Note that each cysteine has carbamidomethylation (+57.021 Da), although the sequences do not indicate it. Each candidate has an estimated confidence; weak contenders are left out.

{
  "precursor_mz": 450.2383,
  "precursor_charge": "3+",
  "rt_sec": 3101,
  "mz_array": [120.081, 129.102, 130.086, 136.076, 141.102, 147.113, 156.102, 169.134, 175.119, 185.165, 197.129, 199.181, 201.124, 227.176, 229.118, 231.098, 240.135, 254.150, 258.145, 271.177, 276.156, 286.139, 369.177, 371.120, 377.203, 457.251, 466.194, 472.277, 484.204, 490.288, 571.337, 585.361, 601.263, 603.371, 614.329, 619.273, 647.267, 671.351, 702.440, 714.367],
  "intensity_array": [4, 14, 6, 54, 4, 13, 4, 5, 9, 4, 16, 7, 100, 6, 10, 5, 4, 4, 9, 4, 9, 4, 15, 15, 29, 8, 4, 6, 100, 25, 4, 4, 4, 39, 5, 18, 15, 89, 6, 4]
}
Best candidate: [+26.0157]-LGGDDYVLLTEK - fairly confident
Modified residues: an acetaldehyde adduct on the N-terminus; Monoisotopic mass: 1347.6922 Da; Mass error: +0.6 ppm; Bond coverage: 10 of 11; Source protein: Co-chaperonin GroES (groES, Q05971); Residues: 85-96; Observed mass: 1347.693 Da; Order taken from the database: L1-G2
Labelled peaks: 129.102 y1-H2O, 130.086 y1-NH3, 136.076 imm. Y, 147.113 y1, 169.134 a2, 197.129 b2, 199.181 internal-LL-CO, 227.176 internal-LL, 231.098 internal-TE, 254.150 b3, 258.145 y2-H2O, 276.156 y2, 369.177 b4, 377.203 y3, 466.194 b5-H2O, 472.277 y4-H2O, 484.204 b5, 490.288 y4, 585.361 y5-H2O, 603.371 y5, 619.273 a6, 647.267 b6, 702.440 y6

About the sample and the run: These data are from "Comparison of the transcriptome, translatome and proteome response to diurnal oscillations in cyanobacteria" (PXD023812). Sample: Synechocystis sp. PCC 6803 substr. GT-I. Conditions of this sample: strain: PCC 6803 substrain GT-I; material: cells; medium: BG-11; setting: turbidostat photobioreactor, artificial day-night light regime, 7% CO2. Digestion: trypsin. Acquired on Q Exactive HF with HCD.